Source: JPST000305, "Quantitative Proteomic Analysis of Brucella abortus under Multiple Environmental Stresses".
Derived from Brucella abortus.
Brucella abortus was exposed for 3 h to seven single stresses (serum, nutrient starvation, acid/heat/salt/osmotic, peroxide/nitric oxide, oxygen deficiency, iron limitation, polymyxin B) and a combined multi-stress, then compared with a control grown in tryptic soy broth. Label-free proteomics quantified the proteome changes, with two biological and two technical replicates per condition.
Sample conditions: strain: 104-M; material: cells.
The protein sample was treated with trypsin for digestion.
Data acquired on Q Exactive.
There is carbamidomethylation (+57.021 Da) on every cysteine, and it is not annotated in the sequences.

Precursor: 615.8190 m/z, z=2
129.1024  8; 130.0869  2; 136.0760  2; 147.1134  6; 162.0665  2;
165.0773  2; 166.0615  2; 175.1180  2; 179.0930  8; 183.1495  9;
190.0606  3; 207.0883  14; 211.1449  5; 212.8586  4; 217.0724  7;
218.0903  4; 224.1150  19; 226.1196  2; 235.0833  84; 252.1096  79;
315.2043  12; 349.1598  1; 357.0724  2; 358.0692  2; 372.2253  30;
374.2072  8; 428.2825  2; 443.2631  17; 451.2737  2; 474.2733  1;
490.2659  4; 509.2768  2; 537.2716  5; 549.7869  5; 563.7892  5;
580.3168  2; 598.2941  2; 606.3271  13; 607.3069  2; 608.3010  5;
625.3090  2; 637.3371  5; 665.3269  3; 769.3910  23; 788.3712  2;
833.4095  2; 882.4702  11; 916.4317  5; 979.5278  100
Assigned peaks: 147.1134 y(1) +K, 315.2043 y(3) +PA, 372.2253 y(4) +G, 443.2631 y(5) +A, 606.3271 y(6) +Y, 769.3910 y(7) +Y, 882.4702 y(8) +I, 979.5278 y(9) +P, 490.2659 y(9)^2, 252.1096 b(2) +NH, 349.1598 b(3) +P, 625.3090 b(5) +IY, 788.3712 b(6) +Y, 916.4317 b(8) +AG, 129.1024 y(1)-H2O, 130.0869 y(1)-NH3, 235.0833 b(2)-NH3, 224.1150 a(2), 607.3069 parent-NH3^2, 183.1495 int PI-CO, 211.1449 int PI, 226.1196 int AGP, 374.2072 int PIY, 537.2716 int PIYY, 665.3269 int PIYYAG, 136.0760 Y immonium
Best candidate: NHPIYYAGPAK, 0.99
PTMs: none
Elemental formula: C58H83N15O15
Theoretical neutral mass: 1229.6193 Da
Precursor error: +3.4 ppm
Explained intensity: 84%
Bonds covered: 8 of 10
Protein: Fumarate hydratase class I (fumB, Q57DG1)
Protein positions: 414-424
Organism: Brucella abortus
Neutral mass: 1229.623 Da
Order not fixed by the main ion series: N1-H2, P9-A10